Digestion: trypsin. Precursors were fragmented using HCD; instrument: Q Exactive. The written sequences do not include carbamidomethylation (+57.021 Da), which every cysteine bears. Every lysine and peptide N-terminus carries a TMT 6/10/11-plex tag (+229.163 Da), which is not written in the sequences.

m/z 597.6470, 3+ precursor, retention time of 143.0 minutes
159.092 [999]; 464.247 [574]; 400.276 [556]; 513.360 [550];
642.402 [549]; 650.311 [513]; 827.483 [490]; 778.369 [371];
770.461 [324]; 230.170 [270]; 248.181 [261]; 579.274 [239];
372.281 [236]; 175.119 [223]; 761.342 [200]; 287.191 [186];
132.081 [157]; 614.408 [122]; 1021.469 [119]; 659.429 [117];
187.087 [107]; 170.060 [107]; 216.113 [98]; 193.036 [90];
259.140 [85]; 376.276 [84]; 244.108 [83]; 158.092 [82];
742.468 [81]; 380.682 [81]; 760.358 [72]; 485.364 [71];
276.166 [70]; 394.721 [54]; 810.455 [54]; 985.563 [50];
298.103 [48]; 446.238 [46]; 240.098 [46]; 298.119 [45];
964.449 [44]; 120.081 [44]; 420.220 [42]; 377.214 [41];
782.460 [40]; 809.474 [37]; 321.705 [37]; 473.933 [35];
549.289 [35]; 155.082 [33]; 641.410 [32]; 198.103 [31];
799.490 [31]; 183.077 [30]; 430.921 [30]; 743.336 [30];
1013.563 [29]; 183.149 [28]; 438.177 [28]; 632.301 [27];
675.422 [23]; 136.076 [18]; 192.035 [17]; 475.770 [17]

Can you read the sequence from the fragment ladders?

Converting the precursor at m/z 597.6470 (3+) to neutral mass gives 1789.919 Da.

y series from the C-terminal end, starting value H2O + H+ (19.018):
y1 175.119: +156.101 = R
y2 276.166: +101.047 = T
y3 377.214: +101.048 = T
y4 464.247: +87.033 = S
y5 579.274: +115.027 = D
y6 650.311: +71.037 = A
y7 778.369: +128.058 = Q
y8 964.449: +186.080 = W
y9 1021.469: +57.020 = G
Subtracting the last y ion from MH+: 769.46 = an unassigned stretch

b series read N-terminus first; origin at a proton (1.007):
b1 287.191: +286.184 = G with the terminal +229.16
b2 400.276: +113.085 = L/I
b3 513.360: +113.084 = L/I
b4 642.402: +129.042 = E
b5 770.461: +128.059 = Q
b6 827.483: +57.022 = G
b7 1013.563: +186.080 = W

The matched peptide is GILEQGWQADSTTR, calculated mass 1789.916 Da. The steps do not tell L from I, so the letters chosen there are not shown by the ladders.

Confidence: firm
Assignments: y1 +R at 175.119, y2 +T at 276.166, y3 +T at 377.214, y4 +S at 464.247, y5 +D at 579.274, y6 +A at 650.311, y7 +Q at 778.369, y8 +W at 964.449, y9 +G at 1021.469, b1 +G at 287.191, b2 +I at 400.276, b3 +L at 513.360, b4 +E at 642.402, b5 +Q at 770.461, b6 +G at 827.483, b7 +W at 1013.563, y1-NH3 at 158.092, y2-NH3 at 259.140, y4-H2O at 446.238, y6-H2O at 632.301, y7-H2O at 760.358, y7-NH3 at 761.342, y7-H2O++ at 380.682, b6-H2O at 809.474, b6-NH3 at 810.455, a2 at 372.281, a3 at 485.364, a4 at 614.408, a5 at 742.468, a6 at 799.490, a7 at 985.563, int. GW-CO at 216.113, int. GW at 244.108, imm W at 159.092, whole tag at 230.170